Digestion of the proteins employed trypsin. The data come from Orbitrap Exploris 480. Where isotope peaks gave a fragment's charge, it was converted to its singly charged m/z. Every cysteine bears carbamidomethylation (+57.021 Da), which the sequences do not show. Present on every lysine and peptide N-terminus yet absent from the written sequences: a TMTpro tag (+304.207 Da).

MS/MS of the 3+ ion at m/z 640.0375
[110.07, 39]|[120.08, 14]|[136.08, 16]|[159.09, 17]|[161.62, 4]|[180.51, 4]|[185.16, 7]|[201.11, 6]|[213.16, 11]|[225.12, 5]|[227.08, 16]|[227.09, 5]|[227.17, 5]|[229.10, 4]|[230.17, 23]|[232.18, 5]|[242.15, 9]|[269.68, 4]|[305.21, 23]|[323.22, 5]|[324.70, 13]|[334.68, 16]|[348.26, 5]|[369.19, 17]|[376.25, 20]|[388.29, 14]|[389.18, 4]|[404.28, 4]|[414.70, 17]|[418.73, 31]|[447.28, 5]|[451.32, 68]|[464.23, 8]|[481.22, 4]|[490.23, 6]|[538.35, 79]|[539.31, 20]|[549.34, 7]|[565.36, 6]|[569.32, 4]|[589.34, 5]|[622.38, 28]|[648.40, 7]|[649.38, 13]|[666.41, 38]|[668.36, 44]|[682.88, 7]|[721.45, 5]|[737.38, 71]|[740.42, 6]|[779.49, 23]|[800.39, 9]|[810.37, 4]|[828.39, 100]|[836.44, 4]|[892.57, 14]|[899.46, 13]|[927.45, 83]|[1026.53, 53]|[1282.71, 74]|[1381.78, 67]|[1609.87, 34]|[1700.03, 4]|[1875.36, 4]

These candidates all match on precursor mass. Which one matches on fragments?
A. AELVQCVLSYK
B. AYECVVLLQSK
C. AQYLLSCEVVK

The answer is B. Count of matched b and y ions: 2 for A, 12 for B and 2 for C.

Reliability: confident
Fragment annotation: {"136.08": "Imm-Y", "185.16": "VL-CO internal", "213.16": "VL internal", "227.17": "LL internal", "242.15": "LQ internal", "269.68": "y_2^2+", "305.21": "whole tag", "324.70": "y_3-H2O^2+", "348.26": "a_1", "376.25": "b_1", "451.32": "y_1", "538.35": "y_2", "539.31": "b_2", "648.40": "y_3-H2O", "649.38": "y_3-NH3", "666.41": "y_3", "668.36": "b_3", "779.49": "y_4", "800.39": "a_4", "810.37": "b_4-H2O", "828.39": "b_4", "892.57": "y_5", "899.46": "a_5", "927.45": "b_5", "1026.53": "b_6"}